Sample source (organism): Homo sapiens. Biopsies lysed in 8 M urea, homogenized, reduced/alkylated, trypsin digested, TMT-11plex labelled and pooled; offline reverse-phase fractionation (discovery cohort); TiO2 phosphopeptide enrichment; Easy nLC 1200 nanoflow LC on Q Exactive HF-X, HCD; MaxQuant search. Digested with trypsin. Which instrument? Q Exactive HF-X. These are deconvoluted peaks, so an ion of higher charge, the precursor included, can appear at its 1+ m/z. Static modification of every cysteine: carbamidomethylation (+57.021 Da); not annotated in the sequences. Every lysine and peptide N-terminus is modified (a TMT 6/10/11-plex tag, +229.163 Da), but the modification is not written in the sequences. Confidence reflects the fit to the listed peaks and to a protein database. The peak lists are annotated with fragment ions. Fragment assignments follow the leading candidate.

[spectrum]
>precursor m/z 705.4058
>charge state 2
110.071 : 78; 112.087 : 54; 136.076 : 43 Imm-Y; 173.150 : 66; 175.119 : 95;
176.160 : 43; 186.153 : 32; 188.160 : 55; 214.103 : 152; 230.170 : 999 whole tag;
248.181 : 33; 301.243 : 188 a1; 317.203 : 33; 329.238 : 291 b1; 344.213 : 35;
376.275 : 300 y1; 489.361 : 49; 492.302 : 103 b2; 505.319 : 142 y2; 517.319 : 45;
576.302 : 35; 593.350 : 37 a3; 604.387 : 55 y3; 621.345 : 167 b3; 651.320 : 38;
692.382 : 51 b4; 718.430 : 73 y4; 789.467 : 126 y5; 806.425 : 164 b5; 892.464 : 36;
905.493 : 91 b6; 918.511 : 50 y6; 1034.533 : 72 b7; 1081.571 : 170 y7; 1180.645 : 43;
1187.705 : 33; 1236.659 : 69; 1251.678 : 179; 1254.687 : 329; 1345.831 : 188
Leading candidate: VYEANVEK, almost certain, 99%
Mods: only the fixed ones | Elemental formula: C58[13C]8H106N12[15N]2O19 | Calculated monoisotopic mass: 1408.7968 Da | Error: +0.2 ppm | Bonds covered: 7 of 7 | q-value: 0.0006 | Protein: Arf-GAP with coiled-coil, ANK repeat and PH domain-containing protein 2 (ACAP2, Q15057) | Taxon: Homo sapiens | Measured neutral mass: 1408.797 Da | Order taken from the database: none